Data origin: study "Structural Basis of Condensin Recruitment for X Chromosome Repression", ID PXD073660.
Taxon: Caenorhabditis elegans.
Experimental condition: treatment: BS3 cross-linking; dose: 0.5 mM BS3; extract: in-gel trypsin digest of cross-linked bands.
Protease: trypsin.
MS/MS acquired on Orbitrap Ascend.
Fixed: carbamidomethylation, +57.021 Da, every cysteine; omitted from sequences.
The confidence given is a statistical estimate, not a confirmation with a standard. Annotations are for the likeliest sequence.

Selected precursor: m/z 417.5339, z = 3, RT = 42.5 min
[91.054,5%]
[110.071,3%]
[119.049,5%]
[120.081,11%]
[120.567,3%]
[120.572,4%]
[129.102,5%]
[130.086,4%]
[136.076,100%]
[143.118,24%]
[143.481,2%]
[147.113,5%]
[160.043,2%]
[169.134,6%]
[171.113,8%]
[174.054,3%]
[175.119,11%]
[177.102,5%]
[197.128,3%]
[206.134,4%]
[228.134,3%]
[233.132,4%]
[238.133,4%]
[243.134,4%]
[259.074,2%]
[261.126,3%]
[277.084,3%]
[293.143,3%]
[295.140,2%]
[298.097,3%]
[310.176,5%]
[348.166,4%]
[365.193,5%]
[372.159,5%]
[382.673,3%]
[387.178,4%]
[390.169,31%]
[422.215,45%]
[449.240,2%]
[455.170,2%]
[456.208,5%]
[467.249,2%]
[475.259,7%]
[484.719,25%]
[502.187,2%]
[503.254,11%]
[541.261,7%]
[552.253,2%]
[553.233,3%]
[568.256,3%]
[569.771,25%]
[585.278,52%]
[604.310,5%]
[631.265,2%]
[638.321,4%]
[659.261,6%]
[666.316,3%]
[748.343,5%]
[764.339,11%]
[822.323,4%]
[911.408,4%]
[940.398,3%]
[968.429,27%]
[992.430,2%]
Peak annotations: 175.119 (y1), 365.193 (y2), 422.215 (y3), 585.278 (y4), 293.143 (y4^2+), 748.343 (y5), 243.134 (b2), 390.169 (b3), 503.254 (b4), 666.316 (b5), 348.166 (y2-NH3), 568.256 (y4-NH3), 372.159 (b3-H2O), 475.259 (a4), 638.321 (a5), 233.132 (internal M[Oxidation]I-CO), 259.074 (internal EM[Oxidation]-H2O), 261.126 (internal M[Oxidation]I), 277.084 (internal EM[Oxidation]), 553.233 (internal EM[Oxidation]IY), 136.076 (imm Y)
Possible peptides: {"LEM[Oxidation]IYYGW[Trp->Kynurenin]R": 0.90}
PTMs: oxidation on M3 and oxidation to kynurenine on W8
Precursor error: -0.2 ppm
Bonds covered: 7 of 8
Species: Caenorhabditis elegans
Neutral mass: 1249.580 Da